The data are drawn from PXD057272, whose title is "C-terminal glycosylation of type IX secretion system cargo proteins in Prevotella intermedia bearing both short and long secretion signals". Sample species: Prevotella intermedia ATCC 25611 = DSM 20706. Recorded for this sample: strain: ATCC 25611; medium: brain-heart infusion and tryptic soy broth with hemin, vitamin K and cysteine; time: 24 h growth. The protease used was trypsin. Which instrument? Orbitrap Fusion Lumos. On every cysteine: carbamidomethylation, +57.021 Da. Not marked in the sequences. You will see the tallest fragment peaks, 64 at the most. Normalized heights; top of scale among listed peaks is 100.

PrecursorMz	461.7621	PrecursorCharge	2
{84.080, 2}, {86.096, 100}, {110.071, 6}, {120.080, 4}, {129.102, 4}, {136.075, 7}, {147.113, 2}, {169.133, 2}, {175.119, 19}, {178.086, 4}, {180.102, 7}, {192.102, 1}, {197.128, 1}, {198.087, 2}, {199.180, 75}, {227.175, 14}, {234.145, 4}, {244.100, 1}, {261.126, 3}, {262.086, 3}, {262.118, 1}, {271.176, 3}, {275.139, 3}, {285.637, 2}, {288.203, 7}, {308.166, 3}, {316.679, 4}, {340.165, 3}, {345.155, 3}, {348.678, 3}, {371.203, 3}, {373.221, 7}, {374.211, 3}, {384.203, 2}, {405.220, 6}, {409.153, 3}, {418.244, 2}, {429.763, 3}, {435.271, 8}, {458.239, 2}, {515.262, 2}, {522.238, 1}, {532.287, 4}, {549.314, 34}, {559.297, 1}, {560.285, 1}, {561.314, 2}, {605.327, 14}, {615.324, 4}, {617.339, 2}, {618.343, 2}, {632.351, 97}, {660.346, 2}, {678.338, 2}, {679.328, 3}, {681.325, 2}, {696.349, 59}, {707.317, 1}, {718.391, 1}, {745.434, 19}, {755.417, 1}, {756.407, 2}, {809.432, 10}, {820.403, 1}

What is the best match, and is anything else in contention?
LIM(+15.99)NFIR
ID confidence: almost certain, 99%

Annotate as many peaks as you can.
- 86.10: L/I immonium
- 120.08: F immonium
- 175.12: y(1)
- 199.18: a(2)
- 227.18: b(2)
- 261.13: IM(+15.99) internal
- 262.09: M(+15.99)N internal
- 262.12: NF internal
- 271.18: y(2)-NH3
- 288.20: y(2)
- 316.68: y(5)-CH4SO++
- 340.17: y(5)-NH3++
- 348.68: y(5)++
- 373.22: y(6)-CH4SO++
- 374.21: b(3)
- 405.22: y(6)++
- 409.15: M(+15.99)NF internal
- 418.24: y(3)-NH3
- 429.76: precursor-CH4SO++
- 435.27: y(3)
- 522.24: IM(+15.99)NF internal
- 532.29: y(4)-NH3
- 549.31: y(4)
- 632.35: y(5)-CH4SO
- 679.33: y(5)-NH3
- 696.35: y(5)
- 745.43: y(6)-CH4SO
- 809.43: y(6)